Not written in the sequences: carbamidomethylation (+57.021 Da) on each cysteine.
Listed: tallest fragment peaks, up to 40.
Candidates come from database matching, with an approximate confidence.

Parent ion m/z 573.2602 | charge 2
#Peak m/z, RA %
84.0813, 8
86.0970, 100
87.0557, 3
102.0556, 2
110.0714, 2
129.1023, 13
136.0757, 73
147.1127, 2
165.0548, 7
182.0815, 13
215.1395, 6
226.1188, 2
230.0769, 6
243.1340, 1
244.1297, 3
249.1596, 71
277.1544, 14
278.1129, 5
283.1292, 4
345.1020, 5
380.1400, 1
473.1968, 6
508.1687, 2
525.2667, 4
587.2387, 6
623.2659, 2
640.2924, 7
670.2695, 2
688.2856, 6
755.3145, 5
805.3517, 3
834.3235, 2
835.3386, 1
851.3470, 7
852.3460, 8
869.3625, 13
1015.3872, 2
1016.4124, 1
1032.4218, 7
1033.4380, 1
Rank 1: IYNDDKNTY
Match confidence: firm
Modifications: none | Monoisotopic mass: 1144.5037 Da | Bonds covered: 7 of 8 | Organism: Homo sapiens | Residues whose order the peaks leave open: K6-N7
Fragment annotation:
- imm. K-NH3, 84.0813
- imm. L/I, 86.0970
- imm. N, 87.0557
- imm. Y, 136.0757
- y1, 182.0815
- int(ND), 230.0769
- int(DK), 244.1297
- a2, 249.1596
- b2, 277.1544
- int(YN), 278.1129
- y2, 283.1292
- int(NDD), 345.1020
- y3-NH3, 380.1400
- int(NDDK), 473.1968
- int(YNDD), 508.1687
- y4, 525.2667
- y5-NH3, 623.2659
- y5, 640.2924
- y6, 755.3145
- y7-H2O, 851.3470
- y7-NH3, 852.3460
- y7, 869.3625
- y8-NH3, 1015.3872
- y8, 1032.4218

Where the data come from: Sample organism: Homo sapiens. Recorded for this sample: material: peripheral blood mononuclear cell nuclear extract; treatment: none (nuclear proteome); extract: nuclear extract, FASP digest; method: label-free, SAX fractionation; fraction: SAX pH 6. Ions fragmented via HCD.